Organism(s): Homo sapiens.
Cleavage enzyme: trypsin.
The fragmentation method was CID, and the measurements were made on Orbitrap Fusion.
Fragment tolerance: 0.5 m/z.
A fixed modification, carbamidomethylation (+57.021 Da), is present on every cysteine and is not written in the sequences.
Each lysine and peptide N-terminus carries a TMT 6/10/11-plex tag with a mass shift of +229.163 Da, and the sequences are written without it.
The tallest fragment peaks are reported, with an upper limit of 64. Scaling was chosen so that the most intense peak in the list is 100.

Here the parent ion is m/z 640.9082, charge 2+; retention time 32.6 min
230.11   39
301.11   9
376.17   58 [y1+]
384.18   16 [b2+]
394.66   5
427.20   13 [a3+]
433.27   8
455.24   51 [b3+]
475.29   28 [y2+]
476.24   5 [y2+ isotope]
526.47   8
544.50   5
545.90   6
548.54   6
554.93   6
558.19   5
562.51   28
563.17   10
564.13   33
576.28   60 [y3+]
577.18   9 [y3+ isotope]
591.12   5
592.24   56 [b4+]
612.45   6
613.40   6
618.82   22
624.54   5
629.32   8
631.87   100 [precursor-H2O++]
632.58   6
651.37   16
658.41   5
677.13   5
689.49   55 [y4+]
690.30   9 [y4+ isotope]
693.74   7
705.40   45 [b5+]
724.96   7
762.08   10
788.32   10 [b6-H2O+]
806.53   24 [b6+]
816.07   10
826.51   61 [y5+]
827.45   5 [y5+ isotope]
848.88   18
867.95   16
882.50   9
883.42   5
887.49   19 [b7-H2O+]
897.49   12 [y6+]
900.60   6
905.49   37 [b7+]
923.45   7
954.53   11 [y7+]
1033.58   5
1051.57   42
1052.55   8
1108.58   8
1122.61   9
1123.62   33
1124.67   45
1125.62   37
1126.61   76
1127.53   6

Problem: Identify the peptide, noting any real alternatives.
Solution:
  PGAHLTVK | 0.99